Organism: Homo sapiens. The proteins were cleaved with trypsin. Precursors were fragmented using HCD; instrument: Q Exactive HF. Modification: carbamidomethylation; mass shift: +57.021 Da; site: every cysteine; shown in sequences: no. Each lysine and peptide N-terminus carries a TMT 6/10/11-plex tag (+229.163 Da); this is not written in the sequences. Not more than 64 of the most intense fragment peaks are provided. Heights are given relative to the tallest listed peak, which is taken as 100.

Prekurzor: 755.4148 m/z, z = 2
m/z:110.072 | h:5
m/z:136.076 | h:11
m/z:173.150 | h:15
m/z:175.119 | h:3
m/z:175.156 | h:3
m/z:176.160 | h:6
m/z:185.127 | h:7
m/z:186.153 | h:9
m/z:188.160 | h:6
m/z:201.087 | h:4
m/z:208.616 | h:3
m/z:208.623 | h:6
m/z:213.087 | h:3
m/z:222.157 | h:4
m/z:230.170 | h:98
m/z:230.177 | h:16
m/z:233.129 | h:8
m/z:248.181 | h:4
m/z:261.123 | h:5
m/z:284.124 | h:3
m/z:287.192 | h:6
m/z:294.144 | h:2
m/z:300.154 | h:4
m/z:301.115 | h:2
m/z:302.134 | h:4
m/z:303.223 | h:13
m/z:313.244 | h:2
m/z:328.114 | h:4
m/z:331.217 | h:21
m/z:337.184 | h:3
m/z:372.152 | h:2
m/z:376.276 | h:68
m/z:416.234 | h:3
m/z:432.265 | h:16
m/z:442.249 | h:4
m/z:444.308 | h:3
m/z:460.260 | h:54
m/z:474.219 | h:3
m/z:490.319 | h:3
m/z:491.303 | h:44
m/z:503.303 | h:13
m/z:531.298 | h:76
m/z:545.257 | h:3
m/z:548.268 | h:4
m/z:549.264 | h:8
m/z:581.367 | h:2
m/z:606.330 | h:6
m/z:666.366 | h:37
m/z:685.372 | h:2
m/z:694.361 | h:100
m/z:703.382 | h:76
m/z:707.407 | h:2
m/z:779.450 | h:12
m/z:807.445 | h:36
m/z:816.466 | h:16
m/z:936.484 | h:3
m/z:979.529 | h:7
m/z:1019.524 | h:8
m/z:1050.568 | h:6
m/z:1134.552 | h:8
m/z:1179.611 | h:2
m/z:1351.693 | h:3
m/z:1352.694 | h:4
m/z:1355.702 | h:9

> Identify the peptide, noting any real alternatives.
1. TEAYLPDDK: almost certain

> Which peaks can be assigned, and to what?
136.076 = immonium Y, 201.087 = internal EA, 213.087 = internal PD, 230.170 = tag ion, 303.223 = a1, 328.114 = internal PDD, 331.217 = b1, 376.276 = y1, 432.265 = a2, 442.249 = b2-H2O, 460.260 = b2, 491.303 = y2, 503.303 = a3, 531.298 = b3, 606.330 = y3, 666.366 = a4, 685.372 = y4-H2O, 694.361 = b4, 703.382 = y4, 779.450 = a5, 807.445 = b5, 816.466 = y5, 979.529 = y6, 1019.524 = b7, 1050.568 = y7, 1134.552 = b8, 1179.611 = y8

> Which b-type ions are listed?
b1, b2, b3, b4, b5, b7 and b8.